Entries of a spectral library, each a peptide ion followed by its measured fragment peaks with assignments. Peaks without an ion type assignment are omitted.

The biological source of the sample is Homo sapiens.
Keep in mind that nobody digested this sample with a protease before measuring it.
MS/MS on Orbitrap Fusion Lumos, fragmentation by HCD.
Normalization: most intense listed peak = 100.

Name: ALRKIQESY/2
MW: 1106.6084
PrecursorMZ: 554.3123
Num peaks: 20
136.08 83 imm Y
157.13 27 a_2
182.08 90 y_1
217.08 20 int. ES
242.15 18 int. IQ
269.11 63 y_2
341.23 26 b_3
355.74 22 b_6++
420.26 55 b_7++
454.77 39 b_8-H2O++
463.77 100 b_8++
545.31 54 p-H2O++
564.40 19 b_5-H2O
582.41 64 b_5
693.45 29 b_6-NH3
710.47 83 b_6
811.52 18 a_7
822.48 19 b_7-NH3
839.51 84 b_7
926.55 21 b_8
Confidence in the match: 99%

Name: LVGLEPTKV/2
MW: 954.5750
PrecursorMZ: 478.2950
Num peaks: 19
143.12 7 int. GL-CO
171.11 7 int. GL
185.16 89 a_2
199.11 5 int. PT
213.16 22 b_2
230.15 4 int. TK
246.18 12 y_2
270.18 8 b_3
300.16 4 int. GLE
327.20 28 int. PTK
399.22 5 int. VGLE
426.27 5 y_4-H2O
444.28 43 y_4
555.31 10 y_5-H2O
573.32 8 y_5
686.40 5 y_6
725.42 6 y_7-H2O
743.43 100 y_7
842.50 20 y_8
Confidence in the match: 99%

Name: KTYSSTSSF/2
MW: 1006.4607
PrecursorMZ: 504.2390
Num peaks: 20
120.08 77 imm F
136.08 16 imm Y
166.09 100 y_1
171.08 7 int. ST-H2O
175.07 6 int. SS
189.09 8 int. ST
230.15 7 b_2
235.11 10 y_2-H2O
253.12 54 y_2
369.18 6 b_7-H2O++
462.23 6 b_4-H2O
480.25 6 b_4
549.27 11 b_5-H2O
567.28 10 b_5
650.32 17 b_6-H2O
668.32 11 b_6
737.35 32 b_7-H2O
755.36 25 b_7
824.38 34 b_8-H2O
842.39 24 b_8
Confidence in the match: 99%